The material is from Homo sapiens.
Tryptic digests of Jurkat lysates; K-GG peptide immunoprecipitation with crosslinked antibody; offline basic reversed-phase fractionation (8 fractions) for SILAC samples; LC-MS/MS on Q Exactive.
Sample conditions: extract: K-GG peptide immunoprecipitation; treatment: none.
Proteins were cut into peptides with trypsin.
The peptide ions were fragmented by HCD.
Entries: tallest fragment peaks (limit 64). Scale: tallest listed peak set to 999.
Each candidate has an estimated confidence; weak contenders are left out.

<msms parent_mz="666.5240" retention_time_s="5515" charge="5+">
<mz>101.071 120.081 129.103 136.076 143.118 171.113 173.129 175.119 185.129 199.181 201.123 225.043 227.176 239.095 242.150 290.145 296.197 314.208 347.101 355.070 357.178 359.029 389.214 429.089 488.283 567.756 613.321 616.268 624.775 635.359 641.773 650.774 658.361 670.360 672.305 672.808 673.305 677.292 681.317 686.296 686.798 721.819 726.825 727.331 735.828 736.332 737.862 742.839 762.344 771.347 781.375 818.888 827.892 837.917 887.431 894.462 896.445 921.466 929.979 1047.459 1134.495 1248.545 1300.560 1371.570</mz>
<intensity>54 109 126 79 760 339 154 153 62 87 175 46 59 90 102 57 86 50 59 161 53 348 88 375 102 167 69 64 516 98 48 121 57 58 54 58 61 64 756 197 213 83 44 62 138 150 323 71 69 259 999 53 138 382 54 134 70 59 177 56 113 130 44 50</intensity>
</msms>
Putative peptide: GLADKQGPEEC(cam)DAVALLSLINSC(cam)DHFVVDR
Est. probability: 99%
Not ruled out: none
Mods: carbamidomethylation on C11 and carbamidomethylation on C23 | Formula: C141H226N40O49S2 | Calculated monoisotopic mass: 3327.5864 Da | Matched intensity: 86% | Bonds covered: 23 of 29 | Taxon: Homo sapiens | Precursor neutral mass: 3327.584 Da
Ion assignments: y_13 2+ at 781.375, a_2 at 143.118, y_11 2+ at 681.317, y_10 2+ at 624.775, y_14 2+ at 837.917, b_2 at 171.113, y_12 2+ at 737.862, b_15 2+ at 771.347, b_13 2+ isotope at 686.798, b_13 2+ at 686.296, y_16 2+ at 929.979, LS internal at 201.123, y_9 2+ at 567.756, LS-CO internal at 173.129, y_1 at 175.119, b_14 2+ isotope at 736.332, b_16 2+ at 827.892, b_14 2+ at 735.828, y_15 2+ at 894.462, y_10 at 1248.545, b_12 2+ at 650.774, y_9 at 1134.495, immonium F at 120.081, b_3 at 242.150, y_4 at 488.283, y_5 at 635.359, y_3 at 389.214, LL-CO internal at 199.181, LLS-H2O internal at 296.197, b_9 at 896.445, b_15-H2O 2+ at 762.344, b_6 at 613.321, b_13-H2O 2+ at 677.292, y_10-NH3 2+ at 616.268, LA internal at 185.129, b_14-H2O 2+ isotope at 727.331, y_11-NH3 2+ isotope at 673.305, y_16-NH3 2+ at 921.466, C(cam)DA internal at 347.101, LL internal at 227.176, y_11-NH3 2+ at 672.808, b_7 at 670.360, y_2 at 290.145, y_8 at 1047.459, immonium Q at 101.071, y_7 at 887.431, y_11-H2O 2+ at 672.305, b_16-H2O 2+ at 818.888, b_4 at 357.178, LLS internal at 314.208, b_13 at 1371.570, b_12-H2O 2+ at 641.773, b_12 at 1300.560, b_14-H2O 2+ at 726.825